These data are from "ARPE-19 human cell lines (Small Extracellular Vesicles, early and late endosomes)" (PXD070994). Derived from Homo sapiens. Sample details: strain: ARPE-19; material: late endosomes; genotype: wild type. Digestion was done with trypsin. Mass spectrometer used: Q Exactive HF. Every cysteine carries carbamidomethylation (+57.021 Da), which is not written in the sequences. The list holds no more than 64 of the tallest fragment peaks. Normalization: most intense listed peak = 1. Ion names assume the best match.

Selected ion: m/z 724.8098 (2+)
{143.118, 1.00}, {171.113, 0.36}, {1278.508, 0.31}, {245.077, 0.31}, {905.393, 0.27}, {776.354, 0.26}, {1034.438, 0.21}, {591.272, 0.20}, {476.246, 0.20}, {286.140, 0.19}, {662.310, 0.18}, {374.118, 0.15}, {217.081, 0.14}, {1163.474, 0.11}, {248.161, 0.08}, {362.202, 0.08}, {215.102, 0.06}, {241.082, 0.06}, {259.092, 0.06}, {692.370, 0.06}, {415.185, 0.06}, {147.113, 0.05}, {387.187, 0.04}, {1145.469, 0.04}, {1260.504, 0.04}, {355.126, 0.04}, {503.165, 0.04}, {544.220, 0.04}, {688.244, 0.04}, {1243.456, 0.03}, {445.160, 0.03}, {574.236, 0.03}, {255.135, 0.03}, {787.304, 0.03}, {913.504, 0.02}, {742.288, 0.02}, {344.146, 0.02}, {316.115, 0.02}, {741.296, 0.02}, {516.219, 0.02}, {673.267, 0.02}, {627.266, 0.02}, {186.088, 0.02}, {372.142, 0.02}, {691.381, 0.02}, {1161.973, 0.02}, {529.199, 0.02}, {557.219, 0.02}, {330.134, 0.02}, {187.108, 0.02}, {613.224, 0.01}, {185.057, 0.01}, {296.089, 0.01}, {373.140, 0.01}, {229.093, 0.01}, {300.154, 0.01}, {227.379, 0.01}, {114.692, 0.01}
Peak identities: 147.113 (y1); 248.161 (y2); 362.202 (y3); 476.246 (y4); 591.272 (y5); 662.310 (y6); 776.354 (y7); 905.393 (y8); 1034.438 (y9); 1163.474 (y10); 1278.508 (y11); 171.113 (b2); 286.140 (b3); 415.185 (b4); 544.220 (b5); 673.267 (b6); 787.304 (b7); 1145.469 (y10-H2O); 1260.504 (y11-H2O); 143.118 (a2); 387.187 (a4); 186.088 (int. NA); 187.108 (int. VD-CO); 215.102 (int. VD); 217.081 (int. DE-CO); 229.093 (int. NN); 241.082 (int. EE-H2O); 245.077 (int. DE); 259.092 (int. EE); 344.146 (int. VDE); 374.118 (int. DEE); 503.165 (int. DEEE)
Assignment: AVDEEENADNNTK (confidence 0.99)
Modified residues: none
Precursor error: -0.9 ppm
Intensity explained: 89%
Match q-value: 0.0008
From protein: Transferrin receptor protein 1 (TFRC, P02786)
Protein positions: 41-53
Taxon: Homo sapiens
Observed mass: 1447.605 Da
Cleavage: one end was not made by the enzyme
Residues the ladder does not order: A1-V2